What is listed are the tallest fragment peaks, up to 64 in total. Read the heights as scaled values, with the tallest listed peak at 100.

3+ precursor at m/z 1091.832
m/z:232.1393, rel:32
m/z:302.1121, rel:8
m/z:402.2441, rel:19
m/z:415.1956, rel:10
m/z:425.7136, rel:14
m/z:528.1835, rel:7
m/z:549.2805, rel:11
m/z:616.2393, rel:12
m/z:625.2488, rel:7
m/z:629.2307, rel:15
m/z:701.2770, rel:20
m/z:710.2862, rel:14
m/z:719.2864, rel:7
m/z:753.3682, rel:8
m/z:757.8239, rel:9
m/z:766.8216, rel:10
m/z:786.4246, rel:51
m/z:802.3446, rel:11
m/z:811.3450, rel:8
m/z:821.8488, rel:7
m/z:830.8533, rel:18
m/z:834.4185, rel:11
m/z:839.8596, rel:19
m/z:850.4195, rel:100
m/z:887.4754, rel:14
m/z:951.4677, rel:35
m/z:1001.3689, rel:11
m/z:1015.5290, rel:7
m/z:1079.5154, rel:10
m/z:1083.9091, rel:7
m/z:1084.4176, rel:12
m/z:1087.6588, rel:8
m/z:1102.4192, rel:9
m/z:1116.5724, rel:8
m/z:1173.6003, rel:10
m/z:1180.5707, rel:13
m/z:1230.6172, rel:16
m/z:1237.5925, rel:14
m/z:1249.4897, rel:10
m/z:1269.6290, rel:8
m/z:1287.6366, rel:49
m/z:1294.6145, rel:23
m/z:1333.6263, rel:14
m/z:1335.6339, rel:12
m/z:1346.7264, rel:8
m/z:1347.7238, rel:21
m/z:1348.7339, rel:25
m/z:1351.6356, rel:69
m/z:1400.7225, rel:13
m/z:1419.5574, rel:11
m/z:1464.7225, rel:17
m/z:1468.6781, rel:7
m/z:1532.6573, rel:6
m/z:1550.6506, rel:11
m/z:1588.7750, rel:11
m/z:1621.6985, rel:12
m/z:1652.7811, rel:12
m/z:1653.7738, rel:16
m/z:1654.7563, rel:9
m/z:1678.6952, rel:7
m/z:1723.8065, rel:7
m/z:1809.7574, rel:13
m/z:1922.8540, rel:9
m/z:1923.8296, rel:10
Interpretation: DHAGM[+15.9949]TPSGMTFSTLAGMIGGGTQTPGFM[+15.9949]GIGR - high
Calculated mass: 3272.4723 Da
Protein: Carbon monoxide dehydrogenase/acetyl-CoA synthase subunit alpha (P27988)
Precursor neutral mass: 3272.474 Da
Stretches of unproven order: D1-M5, P7-M10, S13-T14, G27-F28, G30-I31, G32-R33
Fragment ions:
- 232.1393: y2
- 402.2441: y4
- 425.7136: y8 2+
- 528.1835: b5
- 549.2805: y5
- 616.2393: b12-H2O 2+
- 625.2488: b12 2+
- 629.2307: b6
- 710.2862: b14-H2O 2+
- 719.2864: b14 2+
- 753.3682: y7
- 766.8216: b15-H2O 2+
- 786.4246: y8-CH4SO
- 802.3446: b16-H2O 2+
- 811.3450: b16 2+
- 830.8533: b17-H2O 2+
- 839.8596: b17 2+
- 850.4195: y8
- 951.4677: y9
- 1001.3689: b10
- 1015.5290: y10-CH4SO
- 1079.5154: y10
- 1084.4176: b11-H2O
- 1102.4192: b11
- 1116.5724: y11-CH4SO
- 1173.6003: y12-CH4SO
- 1180.5707: y11
- 1230.6172: y13-CH4SO
- 1237.5925: y12
- 1249.4897: b12
- 1287.6366: y14-CH4SO
- 1294.6145: y13
- 1333.6263: y14-H2O
- 1351.6356: y14
- 1400.7225: y15-CH4SO
- 1419.5574: b14-H2O
- 1464.7225: y15
- 1550.6506: b15
- 1588.7750: y17-CH4SO
- 1621.6985: b16
- 1652.7811: y17
- 1653.7738: y17 13C
- 1723.8065: y18
- 1809.7574: b18

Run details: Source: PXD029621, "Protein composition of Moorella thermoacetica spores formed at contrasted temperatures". Species sampled: Moorella thermoacetica ATCC 39073. Recorded for this sample: strain: ATCC 39073; material: spores; treatment: sporulation at 55 °C; medium: meat liver agar; extract: total spore protein extract. Digestion protease: trypsin. Data were collected with HCD fragmentation on Exactive Plus.